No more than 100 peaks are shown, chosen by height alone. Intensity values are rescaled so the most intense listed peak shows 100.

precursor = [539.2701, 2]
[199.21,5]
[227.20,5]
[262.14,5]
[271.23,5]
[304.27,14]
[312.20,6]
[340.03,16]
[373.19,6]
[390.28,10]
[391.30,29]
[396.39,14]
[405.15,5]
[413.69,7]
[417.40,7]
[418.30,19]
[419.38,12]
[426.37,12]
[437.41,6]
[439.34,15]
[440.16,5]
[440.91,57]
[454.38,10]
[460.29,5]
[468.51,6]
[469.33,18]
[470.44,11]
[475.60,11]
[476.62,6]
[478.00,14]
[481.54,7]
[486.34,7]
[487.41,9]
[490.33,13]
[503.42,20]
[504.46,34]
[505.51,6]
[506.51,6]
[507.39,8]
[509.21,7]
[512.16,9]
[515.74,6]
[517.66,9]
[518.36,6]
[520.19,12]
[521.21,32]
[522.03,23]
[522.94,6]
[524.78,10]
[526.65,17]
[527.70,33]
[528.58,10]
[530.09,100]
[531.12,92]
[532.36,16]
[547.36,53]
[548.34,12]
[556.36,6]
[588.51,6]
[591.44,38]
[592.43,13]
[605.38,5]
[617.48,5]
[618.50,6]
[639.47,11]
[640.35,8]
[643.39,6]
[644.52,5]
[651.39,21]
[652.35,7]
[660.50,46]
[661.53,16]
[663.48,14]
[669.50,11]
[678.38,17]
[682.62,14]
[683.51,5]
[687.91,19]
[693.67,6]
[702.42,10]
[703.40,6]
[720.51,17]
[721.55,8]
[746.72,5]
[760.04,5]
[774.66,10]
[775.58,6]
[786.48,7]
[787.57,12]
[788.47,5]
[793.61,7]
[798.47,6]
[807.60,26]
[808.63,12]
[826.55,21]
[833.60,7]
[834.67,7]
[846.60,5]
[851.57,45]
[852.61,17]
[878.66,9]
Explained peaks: y2 at 304.27; y4 at 490.33; y5 at 547.36; y6 at 660.50; y7 at 807.60; y8 at 878.66; y9++ at 475.60; b4 at 271.23; b5 at 418.30; b7 at 588.51; b9 at 774.66; y6-NH3 at 643.39; precursor-H2O++ at 530.09; y5 isotope at 548.34; y6 isotope at 661.53; b9 isotope at 775.58; y7 isotope at 808.63
Candidate peptides:
#1 AGAAFIGADER (99%)
Calculated monoisotopic mass: 1076.5251 Da
Precursor error: +0.5 ppm
Bonds covered: 7 of 10
Order not shown by the fragments: A1-G2, A8-D9, E10-R11

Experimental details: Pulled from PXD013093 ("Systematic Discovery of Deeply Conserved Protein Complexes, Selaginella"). Sample from Selaginella moellendorffii. The proteins underwent trypsin digestion. For these measurements the instrument was Orbitrap Fusion Lumos. The fragment scans are low resolution (about ±0.5 m/z).